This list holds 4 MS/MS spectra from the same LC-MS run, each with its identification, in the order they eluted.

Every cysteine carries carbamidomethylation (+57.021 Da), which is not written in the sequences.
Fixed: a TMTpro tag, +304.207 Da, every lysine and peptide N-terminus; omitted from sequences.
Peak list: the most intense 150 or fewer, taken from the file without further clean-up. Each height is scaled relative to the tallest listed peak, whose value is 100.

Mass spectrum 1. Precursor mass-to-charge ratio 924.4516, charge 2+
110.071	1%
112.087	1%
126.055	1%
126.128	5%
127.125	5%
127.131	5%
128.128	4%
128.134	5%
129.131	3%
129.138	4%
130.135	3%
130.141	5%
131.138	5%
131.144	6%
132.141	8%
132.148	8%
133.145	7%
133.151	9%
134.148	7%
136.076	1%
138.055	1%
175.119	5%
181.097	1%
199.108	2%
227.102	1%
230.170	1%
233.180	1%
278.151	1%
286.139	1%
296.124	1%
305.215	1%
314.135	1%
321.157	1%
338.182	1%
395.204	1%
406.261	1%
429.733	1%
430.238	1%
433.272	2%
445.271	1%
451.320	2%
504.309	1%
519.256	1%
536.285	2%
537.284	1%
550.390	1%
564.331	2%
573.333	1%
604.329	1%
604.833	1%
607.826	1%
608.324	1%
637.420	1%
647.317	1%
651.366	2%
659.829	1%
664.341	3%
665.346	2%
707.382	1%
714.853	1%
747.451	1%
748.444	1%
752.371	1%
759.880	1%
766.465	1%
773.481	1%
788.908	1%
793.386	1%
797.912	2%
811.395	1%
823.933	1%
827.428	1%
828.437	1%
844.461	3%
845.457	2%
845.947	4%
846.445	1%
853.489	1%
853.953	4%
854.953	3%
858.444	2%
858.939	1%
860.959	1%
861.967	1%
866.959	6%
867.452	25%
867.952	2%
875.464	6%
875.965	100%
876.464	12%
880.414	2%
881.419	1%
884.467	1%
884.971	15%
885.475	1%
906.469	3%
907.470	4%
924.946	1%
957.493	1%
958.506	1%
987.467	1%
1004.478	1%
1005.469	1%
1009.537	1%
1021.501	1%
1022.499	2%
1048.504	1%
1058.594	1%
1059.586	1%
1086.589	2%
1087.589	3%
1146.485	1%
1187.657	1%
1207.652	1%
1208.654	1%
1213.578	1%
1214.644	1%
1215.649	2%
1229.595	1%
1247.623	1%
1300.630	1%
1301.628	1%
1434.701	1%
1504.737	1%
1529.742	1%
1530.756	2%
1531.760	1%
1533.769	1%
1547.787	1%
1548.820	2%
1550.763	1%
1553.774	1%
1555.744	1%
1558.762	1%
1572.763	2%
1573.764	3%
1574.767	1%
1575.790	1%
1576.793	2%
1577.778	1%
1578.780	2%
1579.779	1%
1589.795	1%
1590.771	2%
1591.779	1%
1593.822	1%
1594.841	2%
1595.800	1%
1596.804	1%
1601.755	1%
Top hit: QAS[Phospho]RDLEQPTYR 90%
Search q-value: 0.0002
Species: Homo sapiens
Measured neutral mass: 1846.889 Da
Matched peaks: 175.12 [y1], 338.18 [y2], 536.29 [y4], 664.34 [y5], 793.39 [y6], 906.47 [y7], 1021.50 [y8], 433.27 [b1], 504.31 [b2], 321.16 [y2-NH3], 519.26 [y4-NH3], 647.32 [y5-NH3], 1004.48 [y8-NH3], 573.33 [b3-H3PO4], 844.46 [b5-H3PO4], 1086.59 [b7-H3PO4], 1214.64 [b8-H3PO4], 607.83 [b8-H3PO4^2], 875.46 [p-H3PO4^2], 112.09 [immonium R-NH3], 136.08 [immonium Y], 305.22 [tag ion], 126.13 [tag reporter], 127.13 [tag reporter], 127.13 [tag reporter], 128.13 [tag reporter], 128.13 [tag reporter], 129.13 [tag reporter], 129.14 [tag reporter], 130.14 [tag reporter], 130.14 [tag reporter], 131.14 [tag reporter], 131.14 [tag reporter], 132.14 [tag reporter], 132.15 [tag reporter], 133.15 [tag reporter], 133.15 [tag reporter], 134.15 [tag reporter], 537.28 [y4 iso1], 608.32 [b8-H3PO4^2 iso1], 665.35 [y5 iso1], 845.46 [b5-H3PO4 iso1], 907.47 [y7 iso1], 1215.65 [b8-H3PO4 iso1]

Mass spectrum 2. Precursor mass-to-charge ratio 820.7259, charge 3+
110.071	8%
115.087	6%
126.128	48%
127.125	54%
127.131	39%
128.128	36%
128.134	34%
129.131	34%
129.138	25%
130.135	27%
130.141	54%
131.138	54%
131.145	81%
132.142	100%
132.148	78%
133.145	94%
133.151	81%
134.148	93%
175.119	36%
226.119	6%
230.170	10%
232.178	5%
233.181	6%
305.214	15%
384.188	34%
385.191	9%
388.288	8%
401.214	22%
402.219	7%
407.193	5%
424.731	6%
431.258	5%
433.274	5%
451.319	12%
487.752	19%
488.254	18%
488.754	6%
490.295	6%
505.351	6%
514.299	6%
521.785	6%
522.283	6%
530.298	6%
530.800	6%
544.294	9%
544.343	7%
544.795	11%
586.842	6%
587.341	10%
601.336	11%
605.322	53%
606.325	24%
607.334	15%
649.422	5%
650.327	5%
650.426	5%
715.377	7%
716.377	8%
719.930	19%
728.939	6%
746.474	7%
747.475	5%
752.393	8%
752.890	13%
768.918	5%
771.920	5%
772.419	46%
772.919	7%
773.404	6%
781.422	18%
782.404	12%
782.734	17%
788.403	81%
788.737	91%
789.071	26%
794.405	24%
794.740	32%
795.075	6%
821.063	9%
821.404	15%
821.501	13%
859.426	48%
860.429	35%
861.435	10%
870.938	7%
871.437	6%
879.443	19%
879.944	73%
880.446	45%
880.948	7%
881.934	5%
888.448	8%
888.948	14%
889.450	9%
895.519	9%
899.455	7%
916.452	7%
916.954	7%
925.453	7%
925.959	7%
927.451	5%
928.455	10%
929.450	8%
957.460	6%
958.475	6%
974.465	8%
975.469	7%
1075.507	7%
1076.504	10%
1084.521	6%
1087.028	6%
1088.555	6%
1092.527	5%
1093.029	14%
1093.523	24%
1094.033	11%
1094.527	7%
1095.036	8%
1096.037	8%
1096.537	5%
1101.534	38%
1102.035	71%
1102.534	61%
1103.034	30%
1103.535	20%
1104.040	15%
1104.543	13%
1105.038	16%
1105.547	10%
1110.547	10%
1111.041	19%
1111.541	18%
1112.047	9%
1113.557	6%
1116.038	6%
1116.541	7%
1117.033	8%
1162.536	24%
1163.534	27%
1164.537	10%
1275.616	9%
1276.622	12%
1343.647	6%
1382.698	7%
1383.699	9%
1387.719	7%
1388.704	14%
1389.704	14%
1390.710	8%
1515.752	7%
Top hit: NADSRGS[Phospho]LISTDSGNSLPER 98%
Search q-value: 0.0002
Species: Homo sapiens
Measured neutral mass: 2459.156 Da
Matched peaks: 175.12 [y1], 401.21 [y3], 514.30 [y4], 601.34 [y5], 715.38 [y6], 859.43 [y8], 974.47 [y9], 1075.51 [y10], 1162.54 [y11], 1275.62 [y12], 1388.70 [y13], 490.30 [b2], 605.32 [b3], 424.73 [b5^2], 384.19 [y3-NH3], 879.44 [y17-H3PO4^2], 888.45 [b6-NH3], 487.75 [b7-H3PO4^2], 544.29 [b8-H3PO4^2], 752.39 [b12-H3PO4^2], 305.21 [tag ion], 126.13 [tag reporter], 127.13 [tag reporter], 127.13 [tag reporter], 128.13 [tag reporter], 128.13 [tag reporter], 129.13 [tag reporter], 129.14 [tag reporter], 130.14 [tag reporter], 130.14 [tag reporter], 131.14 [tag reporter], 131.15 [tag reporter], 132.14 [tag reporter], 132.15 [tag reporter], 133.15 [tag reporter], 133.15 [tag reporter], 134.15 [tag reporter], 385.19 [y3-NH3 iso1], 402.22 [y3 iso1], 488.25 [b7-H3PO4^2 iso1], 488.75 [b7-H3PO4^2 iso2], 544.80 [b8-H3PO4^2 iso1], 606.33 [b3 iso1], 607.33 [b3 iso2], 752.89 [b12-H3PO4^2 iso1], 860.43 [y8 iso1], 861.44 [y8 iso2], 889.45 [b6-NH3 iso1], 975.47 [y9 iso1], 1163.53 [y11 iso1], 1164.54 [y11 iso2], 1276.62 [y12 iso1], 1389.70 [y13 iso1], 1390.71 [y13 iso2]

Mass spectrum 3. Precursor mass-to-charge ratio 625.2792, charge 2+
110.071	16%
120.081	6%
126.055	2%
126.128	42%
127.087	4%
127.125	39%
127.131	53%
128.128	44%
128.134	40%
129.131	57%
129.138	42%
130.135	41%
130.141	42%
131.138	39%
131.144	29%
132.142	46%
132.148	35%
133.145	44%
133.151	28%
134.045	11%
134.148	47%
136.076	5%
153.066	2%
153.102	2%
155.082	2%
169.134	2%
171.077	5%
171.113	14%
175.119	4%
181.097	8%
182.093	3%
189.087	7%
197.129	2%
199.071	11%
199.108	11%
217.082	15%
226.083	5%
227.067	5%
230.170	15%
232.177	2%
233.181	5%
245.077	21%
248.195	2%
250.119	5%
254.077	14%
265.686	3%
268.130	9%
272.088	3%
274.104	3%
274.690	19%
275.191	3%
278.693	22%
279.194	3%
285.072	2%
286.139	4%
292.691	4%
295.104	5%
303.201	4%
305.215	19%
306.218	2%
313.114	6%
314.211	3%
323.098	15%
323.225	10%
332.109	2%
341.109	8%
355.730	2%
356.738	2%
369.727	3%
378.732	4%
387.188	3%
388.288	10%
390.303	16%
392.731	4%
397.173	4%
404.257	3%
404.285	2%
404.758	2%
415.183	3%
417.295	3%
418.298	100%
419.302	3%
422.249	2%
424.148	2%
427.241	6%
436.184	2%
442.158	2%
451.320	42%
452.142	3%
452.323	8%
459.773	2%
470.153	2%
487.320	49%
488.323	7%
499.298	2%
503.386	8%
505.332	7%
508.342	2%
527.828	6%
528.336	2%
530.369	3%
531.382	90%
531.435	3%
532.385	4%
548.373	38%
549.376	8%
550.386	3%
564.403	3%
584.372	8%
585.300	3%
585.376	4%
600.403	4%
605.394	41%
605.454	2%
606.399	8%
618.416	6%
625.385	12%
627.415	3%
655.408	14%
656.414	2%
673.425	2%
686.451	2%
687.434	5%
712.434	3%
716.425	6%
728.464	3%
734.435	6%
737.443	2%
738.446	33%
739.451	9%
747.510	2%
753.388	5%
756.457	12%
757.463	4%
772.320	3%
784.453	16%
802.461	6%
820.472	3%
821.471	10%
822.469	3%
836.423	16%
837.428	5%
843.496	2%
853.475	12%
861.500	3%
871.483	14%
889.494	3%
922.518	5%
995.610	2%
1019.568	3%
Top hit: LISSDS[Phospho]ED 95%
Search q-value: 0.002
Species: Homo sapiens
Measured neutral mass: 1248.544 Da
Matched peaks: 418.30 [b1], 531.38 [b2], 618.42 [b3], 820.47 [b5], 245.08 [y2-H2O], 332.11 [y3-H3PO4], 600.40 [b3-H2O], 687.43 [b4-H2O], 802.46 [b5-H2O], 889.49 [b6-H3PO4], 390.30 [a1], 503.39 [a2], 305.22 [tag ion], 126.13 [tag reporter], 127.13 [tag reporter], 127.13 [tag reporter], 128.13 [tag reporter], 128.13 [tag reporter], 129.13 [tag reporter], 129.14 [tag reporter], 130.14 [tag reporter], 130.14 [tag reporter], 131.14 [tag reporter], 131.14 [tag reporter], 132.14 [tag reporter], 132.15 [tag reporter], 133.15 [tag reporter], 133.15 [tag reporter], 134.15 [tag reporter], 306.22 [tag ion iso1], 419.30 [b1 iso1], 532.39 [b2 iso1]

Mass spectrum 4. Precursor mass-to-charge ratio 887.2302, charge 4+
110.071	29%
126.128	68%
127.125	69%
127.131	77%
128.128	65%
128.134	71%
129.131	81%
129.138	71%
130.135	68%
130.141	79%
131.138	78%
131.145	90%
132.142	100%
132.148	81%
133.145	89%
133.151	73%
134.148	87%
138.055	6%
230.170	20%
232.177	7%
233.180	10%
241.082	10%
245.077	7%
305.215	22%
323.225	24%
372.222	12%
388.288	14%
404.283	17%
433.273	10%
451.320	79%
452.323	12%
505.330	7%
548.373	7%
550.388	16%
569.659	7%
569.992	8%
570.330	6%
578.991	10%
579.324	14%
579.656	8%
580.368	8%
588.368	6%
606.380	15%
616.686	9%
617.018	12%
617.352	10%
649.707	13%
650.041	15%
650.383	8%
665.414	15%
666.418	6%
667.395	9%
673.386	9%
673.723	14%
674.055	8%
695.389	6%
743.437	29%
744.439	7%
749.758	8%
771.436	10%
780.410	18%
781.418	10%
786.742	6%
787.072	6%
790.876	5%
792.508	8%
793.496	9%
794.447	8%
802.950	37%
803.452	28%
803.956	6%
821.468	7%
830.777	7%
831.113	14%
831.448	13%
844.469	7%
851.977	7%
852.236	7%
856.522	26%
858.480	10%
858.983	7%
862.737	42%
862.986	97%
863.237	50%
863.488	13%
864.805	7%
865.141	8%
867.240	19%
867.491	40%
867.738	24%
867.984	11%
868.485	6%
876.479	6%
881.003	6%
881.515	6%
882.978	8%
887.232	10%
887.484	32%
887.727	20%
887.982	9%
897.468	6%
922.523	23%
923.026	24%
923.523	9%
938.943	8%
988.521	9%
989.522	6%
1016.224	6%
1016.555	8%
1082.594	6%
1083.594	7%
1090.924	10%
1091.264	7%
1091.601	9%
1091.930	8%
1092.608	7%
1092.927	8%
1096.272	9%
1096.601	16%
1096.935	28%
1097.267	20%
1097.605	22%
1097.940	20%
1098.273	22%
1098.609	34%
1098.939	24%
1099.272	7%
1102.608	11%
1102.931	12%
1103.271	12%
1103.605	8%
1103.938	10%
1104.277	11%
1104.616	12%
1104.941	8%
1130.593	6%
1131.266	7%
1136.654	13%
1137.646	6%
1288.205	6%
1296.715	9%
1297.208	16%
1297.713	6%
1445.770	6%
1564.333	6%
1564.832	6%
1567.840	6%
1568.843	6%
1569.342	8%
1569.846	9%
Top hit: VTTHIPQTPVRPET[Phospho]PNRTPSATLSEK 90%
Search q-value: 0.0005
Species: Homo sapiens
Measured neutral mass: 3544.892 Da
Matched peaks: 451.32 [y1], 580.37 [y2], 667.40 [y3], 1136.65 [y8], 802.95 [y12^2], 897.47 [y21^3], 404.28 [b1], 505.33 [b2], 606.38 [b3], 743.44 [b4], 372.22 [b4^2], 856.52 [b5], 881.00 [b13^2], 844.47 [y13-H3PO4^2], 1296.72 [y21-H3PO4^2], 588.37 [b3-H2O], 922.52 [b14-H3PO4^2], 862.74 [p-H3PO4^4], 882.98 [p-NH3^4], 887.23 [p^4], 579.32 [PVRPE internal], 110.07 [immonium H], 305.22 [tag ion], 126.13 [tag reporter], 127.13 [tag reporter], 127.13 [tag reporter], 128.13 [tag reporter], 128.13 [tag reporter], 129.13 [tag reporter], 129.14 [tag reporter], 130.14 [tag reporter], 130.14 [tag reporter], 131.14 [tag reporter], 131.15 [tag reporter], 132.14 [tag reporter], 132.15 [tag reporter], 133.15 [tag reporter], 133.15 [tag reporter], 134.15 [tag reporter], 452.32 [y1 iso1], 744.44 [b4 iso1], 803.45 [y12^2 iso1], 803.96 [y12^2 iso2], 862.99 [p-H3PO4^4 iso1], 863.24 [p-H3PO4^4 iso2], 863.49 [p-H3PO4^4 iso3], 887.48 [p^4 iso1], 887.73 [p^4 iso2], 887.98 [p^4 iso3], 923.03 [b14-H3PO4^2 iso1], 923.52 [b14-H3PO4^2 iso2], 1297.21 [y21-H3PO4^2 iso1], 1297.71 [y21-H3PO4^2 iso2]

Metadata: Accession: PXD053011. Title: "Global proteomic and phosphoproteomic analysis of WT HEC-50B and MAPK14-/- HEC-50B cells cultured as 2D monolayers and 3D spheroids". Source organism: Homo sapiens. Sample details: strain: HEC-50B; material: cells; time: 12 days culture; extract: phosphopeptides (Fe-NTA enrichment); mixed conditions: wild type and MAPK14 knockout, 2D monolayer and 3D spheroid; fraction: 4. For digestion, trypsin was used. The peptide ions were fragmented by HCD; the mass spectrometer was Orbitrap Exploris 480.